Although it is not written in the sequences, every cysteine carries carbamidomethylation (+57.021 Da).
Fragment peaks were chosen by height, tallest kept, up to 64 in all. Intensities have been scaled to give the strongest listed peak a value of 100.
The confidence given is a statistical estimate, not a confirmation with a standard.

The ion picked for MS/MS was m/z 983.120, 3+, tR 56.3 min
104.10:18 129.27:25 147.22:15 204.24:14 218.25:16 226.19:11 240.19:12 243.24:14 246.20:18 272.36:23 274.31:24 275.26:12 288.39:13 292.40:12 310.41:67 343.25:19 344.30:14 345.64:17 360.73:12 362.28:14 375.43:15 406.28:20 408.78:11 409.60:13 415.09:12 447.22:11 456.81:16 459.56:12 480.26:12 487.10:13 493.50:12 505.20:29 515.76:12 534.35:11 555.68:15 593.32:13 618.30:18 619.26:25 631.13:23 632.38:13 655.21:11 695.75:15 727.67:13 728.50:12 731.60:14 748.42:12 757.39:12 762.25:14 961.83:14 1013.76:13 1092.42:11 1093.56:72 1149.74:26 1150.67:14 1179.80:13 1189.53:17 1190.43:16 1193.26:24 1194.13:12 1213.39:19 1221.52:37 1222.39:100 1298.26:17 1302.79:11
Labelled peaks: 147.22 y1+ +K, 310.41 y2+ +Y, 409.60 y3+ +V, 1149.74 y20++, 1193.26 y21++ +S, 1221.52 y22++ +G, 288.39 b3+ +VGM, 505.20 b5+ +GC, 292.40 y2-H2O+, 534.35 a6+, 129.27 a2+ or y1-H2O+, 104.10 imm(M)
Sequence: VGMGCGSICITQEVM[+15.9949]ACGRPQGTAVYK as its M+1 isotope (prob. 0.60); else VGMGCGSICITQEVM[+15.9949]ACGRPQ[+0.9840]GTAVYK (prob. 0.15); else VGMGCGSICITQ[+0.9840]EVM[+15.9949]ACGRPQGTAVYK (prob. 0.10)
Protein's organism: Mus musculus

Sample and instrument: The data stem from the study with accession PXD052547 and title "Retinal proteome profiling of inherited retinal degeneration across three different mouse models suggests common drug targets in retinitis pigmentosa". The sample was taken from Mus musculus. For digestion, trypsin was used. How were the spectra acquired? On Orbitrap Fusion Lumos, using HCD. MS2 resolution: low (0.5 m/z tolerance).